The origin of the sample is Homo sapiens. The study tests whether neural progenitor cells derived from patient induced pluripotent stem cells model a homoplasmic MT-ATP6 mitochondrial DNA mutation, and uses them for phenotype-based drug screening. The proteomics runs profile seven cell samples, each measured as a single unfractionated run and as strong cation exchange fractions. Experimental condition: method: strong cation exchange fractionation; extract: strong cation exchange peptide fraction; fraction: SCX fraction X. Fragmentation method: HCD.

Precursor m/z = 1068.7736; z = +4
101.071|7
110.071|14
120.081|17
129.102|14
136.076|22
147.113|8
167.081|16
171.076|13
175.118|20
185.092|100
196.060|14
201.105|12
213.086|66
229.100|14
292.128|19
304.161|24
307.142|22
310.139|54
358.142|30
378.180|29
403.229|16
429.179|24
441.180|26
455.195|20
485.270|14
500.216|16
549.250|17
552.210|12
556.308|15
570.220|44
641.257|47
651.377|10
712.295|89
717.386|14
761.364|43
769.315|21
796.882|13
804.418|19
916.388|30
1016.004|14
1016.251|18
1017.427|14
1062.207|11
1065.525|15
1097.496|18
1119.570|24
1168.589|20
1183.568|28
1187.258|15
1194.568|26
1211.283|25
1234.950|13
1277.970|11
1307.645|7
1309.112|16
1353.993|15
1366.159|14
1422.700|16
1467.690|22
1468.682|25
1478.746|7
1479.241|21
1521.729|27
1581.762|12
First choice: DPPMEAAGFTAQVIILN(deam)HPGQISAGYAPVLDC(cam)HTAHIAC(cam)K
Posterior probability: 0.70
Alternative assignments: DPPMEAAGFTAQVIILNHPGQISAGYAPVLDC(cam)HTAHIAC(cam)K picked at isotope +1, 0.20; DPPMEAAGFTAQ(deam)VIILNHPGQISAGYAPVLDC(cam)HTAHIAC(cam)K, 0.10
Species: Homo sapiens; Measured neutral mass: 4271.065 Da
Fragment annotation, taking the likeliest candidate: 101.07 (Imm-Q), 110.07 (Imm-H), 120.08 (Imm-F), 129.10 (y1-H2O), 136.08 (Imm-Y), 147.11 (y1), 185.09 (a2), 201.11 (internal PM-CO), 213.09 (b2), 229.10 (internal PM), 292.13 (b3-H2O), 307.14 (y2), 310.14 (b3), 358.14 (internal PME), 378.18 (y3), 429.18 (internal PMEA), 441.18 (b4), 455.20 (internal PPME), 500.22 (internal PMEAA), 549.25 (y9 2+), 552.21 (b5-H2O), 570.22 (b5), 641.26 (b6), 712.30 (b7), 761.36 (y13 2+), 769.32 (b8), 796.88 (y14 2+), 916.39 (b9), 1017.43 (b10), 1062.21 (y29 3+), 1097.50 (y9), 1119.57 (y31 3+), 1168.59 (y32 3+), 1183.57 (y22 2+), 1211.28 (y34 3+), 1234.95 (y35 3+), 1277.97 (y36 3+), 1353.99 (y38 3+), 1366.16 (y25 2+), 1422.70 (y26 2+), 1479.24 (y27 2+), 1521.73 (y13)